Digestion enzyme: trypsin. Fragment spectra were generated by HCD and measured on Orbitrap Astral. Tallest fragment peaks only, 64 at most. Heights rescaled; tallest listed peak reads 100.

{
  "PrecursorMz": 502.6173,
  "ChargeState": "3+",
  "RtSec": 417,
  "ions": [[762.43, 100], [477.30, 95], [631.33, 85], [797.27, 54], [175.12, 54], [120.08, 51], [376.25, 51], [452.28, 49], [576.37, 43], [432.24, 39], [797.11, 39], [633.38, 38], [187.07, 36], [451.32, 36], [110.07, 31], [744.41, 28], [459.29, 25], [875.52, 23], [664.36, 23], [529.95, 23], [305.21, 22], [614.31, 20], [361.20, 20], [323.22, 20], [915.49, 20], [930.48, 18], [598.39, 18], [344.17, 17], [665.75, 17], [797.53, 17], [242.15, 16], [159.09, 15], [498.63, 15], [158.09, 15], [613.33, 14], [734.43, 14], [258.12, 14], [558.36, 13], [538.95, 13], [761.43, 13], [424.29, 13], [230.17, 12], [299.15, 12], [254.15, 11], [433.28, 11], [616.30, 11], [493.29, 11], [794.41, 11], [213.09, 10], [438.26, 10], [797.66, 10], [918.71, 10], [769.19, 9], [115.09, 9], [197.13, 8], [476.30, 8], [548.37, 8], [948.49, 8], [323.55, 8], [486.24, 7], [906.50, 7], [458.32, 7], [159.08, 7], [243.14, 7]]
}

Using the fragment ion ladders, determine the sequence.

The precursor ion at m/z 502.6173 carries charge 3+, so its neutral mass is 1504.830 Da.

y series, C-terminal residue first, counted from water plus a proton (19.018):
y1 175.12: +156.10 = R
y2 361.20: +186.08 = W
y3 432.24: +71.04 = A
y5 631.33: +199.09 = a mass that would fit A + Q
y6 744.41: +113.08 = L/I
y 930.48: +186.07 = a mass that would fit W, or A + D, or E + G
Subtracting the last y ion from MH+: 575.36 = residues left unassigned

The b series is read from the N-terminus and starts from a proton (1.007):
b1 376.25: +375.24 = A with the terminal +304.21
b2 477.30: +101.05 = T
b3 576.37: +99.07 = V
b4 633.38: +57.01 = G
b5 762.43: +129.05 = E
b6 875.52: +113.09 = L/I

Combined: [+304.2071]-ATVGEL<gap 199.09>AWR. These steps give only the mass of each gap. Mass does not tell L from I, so L stands for either.

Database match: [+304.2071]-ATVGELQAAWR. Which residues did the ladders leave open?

199.09 Da is QA, whose residues add up to 199.096.
Peptide mass: 1504.832 Da (calculated).

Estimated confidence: 99%
Assigned peaks:
m/z 175.12: y1
m/z 361.20: y2
m/z 432.24: y3
m/z 631.33: y5
m/z 744.41: y6
m/z 930.48: y8
m/z 376.25: b1
m/z 477.30: b2
m/z 576.37: b3
m/z 633.38: b4
m/z 762.43: b5
m/z 875.52: b6
m/z 158.09: y1-NH3
m/z 344.17: y2-NH3
m/z 486.24: y4-NH3
m/z 614.31: y5-NH3
m/z 459.29: b2-H2O
m/z 558.36: b3-H2O
m/z 548.37: a3
m/z 734.43: a5
m/z 159.08: GE-CO internal
m/z 187.07: GE internal
m/z 242.15: LQ internal
m/z 258.12: AW internal
m/z 159.09: imm. W
m/z 305.21: whole tag